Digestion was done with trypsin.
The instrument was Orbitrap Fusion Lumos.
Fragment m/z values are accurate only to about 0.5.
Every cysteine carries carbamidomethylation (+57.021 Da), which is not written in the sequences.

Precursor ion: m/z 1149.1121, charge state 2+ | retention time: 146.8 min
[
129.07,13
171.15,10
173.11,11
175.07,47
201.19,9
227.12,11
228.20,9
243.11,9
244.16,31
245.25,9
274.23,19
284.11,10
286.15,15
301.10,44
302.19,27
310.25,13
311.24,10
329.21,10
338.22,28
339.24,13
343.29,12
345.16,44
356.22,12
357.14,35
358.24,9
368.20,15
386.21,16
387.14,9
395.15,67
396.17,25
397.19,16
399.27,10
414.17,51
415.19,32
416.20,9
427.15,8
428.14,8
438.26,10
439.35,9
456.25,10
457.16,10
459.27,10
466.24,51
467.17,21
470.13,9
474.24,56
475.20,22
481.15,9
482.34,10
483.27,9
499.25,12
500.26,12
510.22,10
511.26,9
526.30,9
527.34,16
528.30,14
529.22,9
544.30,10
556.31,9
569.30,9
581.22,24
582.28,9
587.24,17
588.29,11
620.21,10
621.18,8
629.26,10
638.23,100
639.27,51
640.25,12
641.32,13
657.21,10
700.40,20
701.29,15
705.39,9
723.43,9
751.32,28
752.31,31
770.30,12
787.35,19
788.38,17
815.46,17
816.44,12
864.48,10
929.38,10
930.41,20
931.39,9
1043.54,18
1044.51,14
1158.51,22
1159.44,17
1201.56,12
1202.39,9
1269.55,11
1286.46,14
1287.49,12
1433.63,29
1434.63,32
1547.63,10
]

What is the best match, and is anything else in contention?
- [Gln->pyro-Glu]-QIIGADGLIFQDLDDLIEAVR, probability 99%

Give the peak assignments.
* 175.07 = y1
* 274.23 = y2
* 345.16 = y3
* 474.24 = y4
* 587.24 = y5
* 700.40 = y6
* 815.46 = y7
* 930.41 = y8
* 1043.54 = y9
* 1158.51 = y10
* 1286.46 = y11
* 1433.63 = y12
* 338.22 = b3
* 395.15 = b4
* 466.24 = b5
* 581.22 = b6
* 638.23 = b7
* 751.32 = b8
* 864.48 = b9
* 569.30 = y5-H2O
* 1269.55 = y11-NH3
* 620.21 = b7-H2O
* 438.26 = a5
* 723.43 = a8
* 396.17 = b4 isotope
* 467.17 = b5 isotope
* 475.20 = y4 isotope
* 582.28 = b6 isotope
* 639.27 = b7 isotope
* 816.44 = y7 isotope
* 931.39 = y8 isotope
* 1044.51 = y9 isotope
* 1159.44 = y10 isotope
* 1287.49 = y11 isotope
* 1434.63 = y12 isotope